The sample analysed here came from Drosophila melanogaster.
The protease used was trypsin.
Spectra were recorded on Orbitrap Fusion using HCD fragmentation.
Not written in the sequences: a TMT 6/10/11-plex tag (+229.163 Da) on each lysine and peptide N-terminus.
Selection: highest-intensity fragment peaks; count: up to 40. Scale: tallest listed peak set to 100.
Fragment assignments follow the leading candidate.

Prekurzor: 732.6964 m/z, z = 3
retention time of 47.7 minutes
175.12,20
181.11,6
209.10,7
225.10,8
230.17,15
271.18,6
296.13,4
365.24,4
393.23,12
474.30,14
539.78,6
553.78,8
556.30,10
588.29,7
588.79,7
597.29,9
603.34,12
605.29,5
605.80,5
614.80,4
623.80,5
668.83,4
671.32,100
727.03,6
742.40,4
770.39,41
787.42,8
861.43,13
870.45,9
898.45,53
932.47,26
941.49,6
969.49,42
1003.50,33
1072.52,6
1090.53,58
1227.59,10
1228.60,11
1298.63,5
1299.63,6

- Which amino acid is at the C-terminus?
  Arginine (R)

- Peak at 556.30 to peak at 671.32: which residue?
  The observed gap, 115.02, agrees with the residue mass of aspartate (D), 115.03.

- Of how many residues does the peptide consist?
  17 amino acid residues.

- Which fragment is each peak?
  175.12 → y1
474.30 → y4
603.34 → y5
861.43 → y7
932.47 → y8
1003.50 → y9
1090.53 → y10
1227.59 → y11
1298.63 → y12
393.23 → b1
556.30 → b2
671.32 → b3
770.39 → b4
898.45 → b5
969.49 → b6
553.78 → b7++
597.29 → b8++
271.18 → y2-NH3
1072.52 → y10-H2O
605.29 → y11-H2O++
588.29 → b8-H2O++
623.80 → b9-H2O++
365.24 → a1
742.40 → a4
870.45 → a5
941.49 → a6
727.03 → precursor-NH3+++
181.11 → internal-AH-CO
209.10 → internal-AH
225.10 → internal-HS
296.13 → internal-AHS
230.17 → cleaved tag
588.79 → b8-H2O++ M+1
605.80 → y11-H2O++ M+1
1228.60 → y11 M+1
1299.63 → y12 M+1

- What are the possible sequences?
  YYDVQAHSAAEEESVLR
Probability: 99%
Alternative assignments: none

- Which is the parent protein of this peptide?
  Phosphoribosylformylglycinamidine synthase (Pfas, P35421), residues 6 to 22.

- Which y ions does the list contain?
  y1, y4, y5, y7, y8, y9, y10, y11 and y12.